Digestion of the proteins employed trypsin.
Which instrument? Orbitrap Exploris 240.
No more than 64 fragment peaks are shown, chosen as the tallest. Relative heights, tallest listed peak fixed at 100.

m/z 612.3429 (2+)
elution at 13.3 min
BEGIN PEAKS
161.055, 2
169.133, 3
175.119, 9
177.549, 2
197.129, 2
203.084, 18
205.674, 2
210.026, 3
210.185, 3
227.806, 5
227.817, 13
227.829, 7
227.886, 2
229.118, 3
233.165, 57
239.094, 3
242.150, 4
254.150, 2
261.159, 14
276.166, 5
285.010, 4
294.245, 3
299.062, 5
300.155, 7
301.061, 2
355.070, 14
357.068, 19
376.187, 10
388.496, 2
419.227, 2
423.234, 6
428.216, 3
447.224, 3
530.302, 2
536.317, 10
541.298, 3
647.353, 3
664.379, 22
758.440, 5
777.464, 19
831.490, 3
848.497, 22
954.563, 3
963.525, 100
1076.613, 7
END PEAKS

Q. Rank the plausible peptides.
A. FIDALQLFTR (99%)

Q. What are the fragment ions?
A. 175.119 y1, 229.118 internal ID, 233.165 a2, 242.150 internal LQ, 261.159 b2, 276.166 y2, 300.155 internal IDA, 376.187 b3, 419.227 a4, 423.234 y3, 428.216 internal DALQ, 447.224 b4, 536.317 y4, 647.353 y5-NH3, 664.379 y5, 777.464 y6, 848.497 y7, 963.525 y8, 1076.613 y9

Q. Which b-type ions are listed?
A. b2, b3 and b4.

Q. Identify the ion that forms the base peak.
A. m/z 963.525 is due to y8, that is, the last 8 residues (DALQLFTR), charge 1+.

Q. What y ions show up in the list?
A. y1, y2, y3, y4, y5, y6, y7, y8 and y9.

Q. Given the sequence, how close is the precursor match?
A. The calculated m/z is 612.3428, so the error is +0.2 ppm.